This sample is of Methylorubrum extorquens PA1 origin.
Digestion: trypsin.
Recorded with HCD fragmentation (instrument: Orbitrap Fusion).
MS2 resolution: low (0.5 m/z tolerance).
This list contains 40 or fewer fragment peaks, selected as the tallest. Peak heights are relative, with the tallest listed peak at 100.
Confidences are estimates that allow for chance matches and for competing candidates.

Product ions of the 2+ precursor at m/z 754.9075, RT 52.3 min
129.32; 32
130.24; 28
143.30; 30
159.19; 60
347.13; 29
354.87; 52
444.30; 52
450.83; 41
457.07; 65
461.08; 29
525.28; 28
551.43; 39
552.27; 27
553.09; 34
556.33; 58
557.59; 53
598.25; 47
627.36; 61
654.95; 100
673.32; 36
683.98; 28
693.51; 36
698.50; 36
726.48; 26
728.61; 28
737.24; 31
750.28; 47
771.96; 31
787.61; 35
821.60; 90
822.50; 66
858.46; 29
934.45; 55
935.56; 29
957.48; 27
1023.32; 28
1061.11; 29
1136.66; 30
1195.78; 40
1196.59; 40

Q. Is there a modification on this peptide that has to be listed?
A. No modification to report.

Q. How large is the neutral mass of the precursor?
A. In daltons, 1507.800, from (m/z − 1.00728) × 2.

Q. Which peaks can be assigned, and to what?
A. 129.32 -> y1-H2O, 654.95 -> y13++, 693.51 -> y6, 698.50 -> y14++, 750.28 -> y7, 821.60 -> y8, 934.45 -> y9, 935.56 -> y9 isotope, 1195.78 -> y12

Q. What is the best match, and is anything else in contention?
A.
  ISIGGFIAGSDSTRK, probability 99%